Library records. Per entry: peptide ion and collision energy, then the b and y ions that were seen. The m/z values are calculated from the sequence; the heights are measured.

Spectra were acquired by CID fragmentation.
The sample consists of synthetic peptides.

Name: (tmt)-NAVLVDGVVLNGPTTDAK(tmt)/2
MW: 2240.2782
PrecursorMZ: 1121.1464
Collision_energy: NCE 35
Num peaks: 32
344.21 8 b1
376.28 5 y1
415.25 20 b2
447.31 34 y2
514.32 37 b3
562.34 5 y3
627.40 39 b4
663.39 5 y4
726.47 32 b5
764.44 1 y5
841.50 100 b6
861.49 17 y6
898.52 21 b7
918.51 45 y7
997.59 47 b8
1032.55 38 y8
1096.66 38 b9
1145.64 35 y9
1209.74 22 b10
1244.70 38 y10
1323.78 19 b11
1343.77 5 y11
1380.80 8 b12
1400.79 74 y12
1515.82 24 y13
1578.91 1 b14
1614.89 12 y14
1727.97 12 y15
1794.98 12 b16
1827.04 3 y16
1866.02 2 b17
1898.08 2 y17

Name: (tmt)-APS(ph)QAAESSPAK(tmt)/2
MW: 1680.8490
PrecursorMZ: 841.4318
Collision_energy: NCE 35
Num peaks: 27
301.21 75 b1
376.28 33 y1
398.26 4 b2
424.24 3 y6++
447.31 5 y2
459.76 3 y7++
495.28 2 y8++
544.37 98 y3
559.31 2 y9++
565.26 8 b3
631.40 55 y4
642.81 83 y10++
691.33 24 y11++
693.32 8 b4
718.43 100 y5
764.35 60 b5
847.47 22 y6
918.51 62 y7
964.43 45 b7
989.55 59 y8
1051.47 7 b8
1117.61 69 y9
1138.50 4 b9
1235.55 3 b10
1284.60 89 y10
1306.59 14 b11
1381.66 88 y11

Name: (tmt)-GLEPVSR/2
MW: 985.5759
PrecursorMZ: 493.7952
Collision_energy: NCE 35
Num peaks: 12
175.12 19 y1
229.64 7 y4++
262.15 2 y2
287.19 6 b1
400.28 17 b2
458.27 88 y4
529.32 100 b3
587.31 5 y5
626.37 6 b4
700.40 4 y6
725.44 36 b5
812.47 20 b6